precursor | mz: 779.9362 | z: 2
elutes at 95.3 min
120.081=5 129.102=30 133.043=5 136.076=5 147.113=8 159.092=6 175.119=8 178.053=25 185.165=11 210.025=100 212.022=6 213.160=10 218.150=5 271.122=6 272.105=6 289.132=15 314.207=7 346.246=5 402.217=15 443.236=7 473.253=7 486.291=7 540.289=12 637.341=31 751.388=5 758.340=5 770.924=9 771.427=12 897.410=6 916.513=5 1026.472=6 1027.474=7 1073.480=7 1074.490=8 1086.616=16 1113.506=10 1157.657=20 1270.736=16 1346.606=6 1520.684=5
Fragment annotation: y1 at 147.113 | y2 at 218.150 | y3 at 346.246 | y8 at 916.513 | y10 at 1086.616 | y11 at 1157.657 | y12 at 1270.736 | b2 at 289.132 | b3 at 402.217 | b4 at 473.253 | y1-H2O at 129.102 | b2-H2O at 271.122 | b2-NH3 at 272.105 | a1 at 133.043 | parent-H2O 2+ at 770.924 | parent-NH3 2+ at 771.427
Best candidate: C(+57.02)KLAGLEEALQKAK
ID confidence: confident, 98%
Also possible: n/a
Molecular formula: C67H119N19O21S; Matched intensity: 37%; Bond coverage: 7 of 13; Observed mass: 1557.858 Da

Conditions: The study's record names Homo sapiens and Mus musculus. The proteins were cleaved with trypsin. Mass spectrometer: Q Exactive.